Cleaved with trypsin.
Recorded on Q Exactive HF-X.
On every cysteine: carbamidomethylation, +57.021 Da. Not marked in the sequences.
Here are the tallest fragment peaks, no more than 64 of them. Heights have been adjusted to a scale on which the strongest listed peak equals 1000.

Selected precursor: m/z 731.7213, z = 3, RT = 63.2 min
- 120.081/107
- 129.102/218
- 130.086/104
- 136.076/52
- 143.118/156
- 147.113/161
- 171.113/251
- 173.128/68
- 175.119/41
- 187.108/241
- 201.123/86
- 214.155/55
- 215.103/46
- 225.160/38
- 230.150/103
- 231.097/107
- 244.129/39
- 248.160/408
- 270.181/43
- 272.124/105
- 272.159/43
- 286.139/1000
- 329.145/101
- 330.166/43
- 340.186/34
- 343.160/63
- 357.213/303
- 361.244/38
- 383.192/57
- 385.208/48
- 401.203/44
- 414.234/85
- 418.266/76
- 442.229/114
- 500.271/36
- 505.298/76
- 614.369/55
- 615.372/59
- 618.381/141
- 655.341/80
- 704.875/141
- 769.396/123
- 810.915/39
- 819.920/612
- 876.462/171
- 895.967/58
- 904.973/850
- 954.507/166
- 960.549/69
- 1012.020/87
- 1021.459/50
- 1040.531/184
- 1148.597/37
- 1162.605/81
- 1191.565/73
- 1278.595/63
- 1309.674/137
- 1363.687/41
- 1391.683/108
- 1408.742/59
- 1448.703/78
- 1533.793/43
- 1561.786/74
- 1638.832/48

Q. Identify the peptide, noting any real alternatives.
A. {"LGDVGITEVFSDRADLSGITK": "99%"}

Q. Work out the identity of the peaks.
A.
286.139  b3
904.973  y17^2
819.920  y15^2
248.160  y2
357.213  a4
171.113  b2
187.108  int DV-CO
129.102  y1-H2O
1040.531  y20^2
876.462  y16^2
954.507  y18^2
147.113  y1
143.118  a2
704.875  y13^2
618.381  y6
1309.674  y12
769.396  y14^2
442.229  b5
231.097  int TE
120.081  immonium F
272.124  int GDV
130.086  y1-NH3
230.150  y2-H2O
329.145  int GDVG
1012.020  y19^2
201.123  y4-NH3^2
414.234  a5
1162.605  y11
655.341  y12^2
505.298  y5
418.266  y4
960.549  y9
1408.742  y13
895.967  y17-H2O^2
385.208  b4
1638.832  y15
215.103  int DV
401.203  int GITE
272.159  int GIT
330.166  int TEV
270.181  int VGI
810.915  y15-H2O^2
361.244  y3

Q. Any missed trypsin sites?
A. 1; cleavage was missed after R13.